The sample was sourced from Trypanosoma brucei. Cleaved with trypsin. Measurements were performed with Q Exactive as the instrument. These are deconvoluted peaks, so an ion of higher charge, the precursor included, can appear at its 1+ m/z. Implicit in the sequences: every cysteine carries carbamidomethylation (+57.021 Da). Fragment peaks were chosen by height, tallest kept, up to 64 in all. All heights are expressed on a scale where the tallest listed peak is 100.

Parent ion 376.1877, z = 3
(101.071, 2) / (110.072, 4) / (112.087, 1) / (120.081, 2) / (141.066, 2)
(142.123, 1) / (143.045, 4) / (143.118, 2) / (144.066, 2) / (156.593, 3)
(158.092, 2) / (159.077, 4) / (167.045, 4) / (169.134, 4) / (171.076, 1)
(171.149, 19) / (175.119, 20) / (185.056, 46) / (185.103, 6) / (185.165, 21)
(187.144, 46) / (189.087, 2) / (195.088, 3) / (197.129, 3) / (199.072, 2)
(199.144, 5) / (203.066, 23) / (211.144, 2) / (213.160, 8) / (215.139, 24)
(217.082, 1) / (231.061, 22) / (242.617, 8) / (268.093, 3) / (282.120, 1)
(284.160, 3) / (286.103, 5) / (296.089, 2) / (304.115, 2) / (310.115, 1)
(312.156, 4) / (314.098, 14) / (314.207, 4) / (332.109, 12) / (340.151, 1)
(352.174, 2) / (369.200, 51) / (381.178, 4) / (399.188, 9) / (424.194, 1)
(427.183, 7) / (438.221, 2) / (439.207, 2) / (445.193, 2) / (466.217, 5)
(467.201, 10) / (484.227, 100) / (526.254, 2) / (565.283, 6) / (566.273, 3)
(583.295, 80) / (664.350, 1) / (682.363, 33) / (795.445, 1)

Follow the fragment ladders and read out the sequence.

At charge 3+, a precursor m/z of 376.1877 gives a neutral mass of 1125.541 Da.

y ladder as read from the C-terminus, with water plus a proton (19.018) as the base:
y1 175.119: +156.101 = R
y3 369.200: +194.081 = a mass that would fit G + H
y4 484.227: +115.027 = maybe D
y5 583.295: +99.068 = V
y6 682.363: +99.068 = V
y7 795.445: +113.082 = L/I
Spacing between the final y ion and MH+: 331.10 = a stretch that the mass alone does not identify

b series read N-terminus first; origin at a proton (1.007):
b2 231.061: +230.054 = maybe D + D
b3 332.109: +101.048 = T
b4 445.193: +113.084 = L/I

That gives [gap 230.054]TLVV[gap 115.027][gap 194.081]R; these steps do not settle the rest. L stands for leucine or isoleucine, which have the same mass.

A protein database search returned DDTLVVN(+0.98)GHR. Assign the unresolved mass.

230.054: DD, 230.054 by calculation
115.027: N(+0.98), 115.027 by calculation
194.081: GH, 194.080 by calculation
Whole peptide: calculated 1125.541 Da, measured 1125.541.

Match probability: 99%
Annotated peaks: {"immonium H": 110.072, "immonium R-NH3": 112.087, "y2²⁺": 156.593, "y1-NH3": 158.092, "VV-CO internal": 171.149, "y1": 175.119, "y3²⁺": 185.103, "LV-CO internal": 185.165, "TL-CO internal": 187.144, "DT-CO internal": 189.087, "GH internal": 195.088, "TL-H2O internal": 197.129, "DT-H2O internal": 199.072, "VV internal": 199.144, "a2": 203.066, "LV internal": 213.160, "TL internal": 215.139, "DT internal": 217.082, "b2": 231.061, "y4²⁺": 242.617, "a3": 304.115, "N(+0.98)GH internal": 310.115, "b3-H2O": 314.098, "TLV internal": 314.207, "b3": 332.109, "y3-NH3": 352.174, "y3": 369.200, "b4-H2O": 427.183, "b4": 445.193, "y4-H2O": 466.217, "y4-NH3": 467.201, "y4": 484.227, "b5-H2O": 526.254, "y5-NH3": 566.273, "y5": 583.295, "y6": 682.363, "y7": 795.445}